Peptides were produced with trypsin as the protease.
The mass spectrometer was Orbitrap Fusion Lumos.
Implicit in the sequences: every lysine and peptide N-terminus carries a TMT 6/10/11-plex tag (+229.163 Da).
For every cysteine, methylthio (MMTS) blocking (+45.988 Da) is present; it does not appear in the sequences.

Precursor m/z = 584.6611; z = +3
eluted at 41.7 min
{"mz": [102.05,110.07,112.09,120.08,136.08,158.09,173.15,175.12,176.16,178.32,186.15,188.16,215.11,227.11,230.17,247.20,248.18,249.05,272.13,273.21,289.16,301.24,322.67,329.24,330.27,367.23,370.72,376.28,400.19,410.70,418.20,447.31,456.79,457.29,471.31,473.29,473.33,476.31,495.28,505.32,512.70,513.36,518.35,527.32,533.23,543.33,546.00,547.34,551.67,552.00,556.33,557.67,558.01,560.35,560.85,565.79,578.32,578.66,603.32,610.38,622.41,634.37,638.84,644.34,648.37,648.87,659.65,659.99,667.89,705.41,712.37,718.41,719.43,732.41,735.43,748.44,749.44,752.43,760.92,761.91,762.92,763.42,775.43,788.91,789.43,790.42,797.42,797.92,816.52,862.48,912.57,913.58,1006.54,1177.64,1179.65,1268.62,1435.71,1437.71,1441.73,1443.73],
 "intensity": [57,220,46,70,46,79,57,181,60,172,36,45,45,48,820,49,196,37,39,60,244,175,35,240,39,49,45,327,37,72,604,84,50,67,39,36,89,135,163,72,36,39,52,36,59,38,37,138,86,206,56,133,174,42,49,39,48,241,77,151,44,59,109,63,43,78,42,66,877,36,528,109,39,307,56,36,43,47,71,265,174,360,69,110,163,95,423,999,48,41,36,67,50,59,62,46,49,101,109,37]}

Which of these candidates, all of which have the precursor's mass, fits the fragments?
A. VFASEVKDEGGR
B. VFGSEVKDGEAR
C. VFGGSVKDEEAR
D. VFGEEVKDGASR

VFASEVKDEGGR, labeled A. Looking at matched b and y ions, we get 19 for A, 6 for B, 6 for C and 7 for D.

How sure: high
Labelled peaks:
- imm E, 102.05
- imm R-NH3, 112.09
- imm F, 120.08
- y1-NH3, 158.09
- y1, 175.12
- y2-NH3, 215.11
- tag ion, 230.17
- y3-NH3, 272.13
- y3, 289.16
- a1, 301.24
- b1, 329.24
- y4-H2O, 400.19
- y4, 418.20
- int. KD, 473.29
- b2, 476.31
- y7++, 495.28
- y5, 533.23
- b3, 547.34
- precursor-H2O+++, 578.66
- y9++, 603.32
- b7++, 610.38
- b4, 634.37
- y10++, 638.84
- b8++, 667.89
- y11++, 712.37
- b9++, 732.41
- a5, 735.43
- b10++, 760.92
- b5, 763.42
- b11++, 789.43
- b6, 862.48